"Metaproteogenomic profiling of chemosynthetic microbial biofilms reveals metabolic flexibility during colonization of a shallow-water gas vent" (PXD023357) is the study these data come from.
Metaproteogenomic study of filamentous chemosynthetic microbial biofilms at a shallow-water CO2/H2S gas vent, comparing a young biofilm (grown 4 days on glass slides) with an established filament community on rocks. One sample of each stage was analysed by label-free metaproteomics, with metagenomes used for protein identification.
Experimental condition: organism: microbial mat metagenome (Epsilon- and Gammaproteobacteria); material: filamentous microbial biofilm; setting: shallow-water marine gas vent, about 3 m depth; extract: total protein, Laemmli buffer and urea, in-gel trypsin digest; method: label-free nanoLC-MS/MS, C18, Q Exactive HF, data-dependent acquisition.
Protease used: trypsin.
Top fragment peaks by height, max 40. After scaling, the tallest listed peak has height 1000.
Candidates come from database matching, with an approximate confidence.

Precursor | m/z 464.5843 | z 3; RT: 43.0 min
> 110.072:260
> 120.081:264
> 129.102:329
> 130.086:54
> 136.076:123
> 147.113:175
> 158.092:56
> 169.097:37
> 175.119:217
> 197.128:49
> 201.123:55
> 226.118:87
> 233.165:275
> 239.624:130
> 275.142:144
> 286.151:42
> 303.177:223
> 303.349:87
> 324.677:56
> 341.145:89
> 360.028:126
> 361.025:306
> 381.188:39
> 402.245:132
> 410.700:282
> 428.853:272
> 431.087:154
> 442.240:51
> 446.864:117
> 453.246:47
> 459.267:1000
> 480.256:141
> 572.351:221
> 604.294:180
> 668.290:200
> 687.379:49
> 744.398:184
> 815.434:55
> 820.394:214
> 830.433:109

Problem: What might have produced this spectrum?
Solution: HKDVPAGDIGVGAR, probability 0.99

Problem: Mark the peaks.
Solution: 110.07 [immonium H] | 158.09 [y1-NH3] | 169.10 [PA internal] | 175.12 [y1] | 197.13 [VP internal] | 226.12 [PAG internal] | 286.15 [y3-NH3] | 303.18 [y3] | 324.68 [b6 2+] | 341.15 [PAGD internal] | 381.19 [b3] | 402.25 [y4] | 410.70 [b8 2+] | 442.24 [y5-NH3] | 459.27 [y5] | 480.26 [b4] | 572.35 [y6] | 687.38 [y7] | 744.40 [y8] | 815.43 [y9] | 820.39 [b8]

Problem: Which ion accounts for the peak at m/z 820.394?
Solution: Ion: b8. m/z: 820.394. Corresponds to the first 8 residues (HKDVPAGD), charge 1+.

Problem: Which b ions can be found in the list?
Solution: b3, b4, b6 and b8.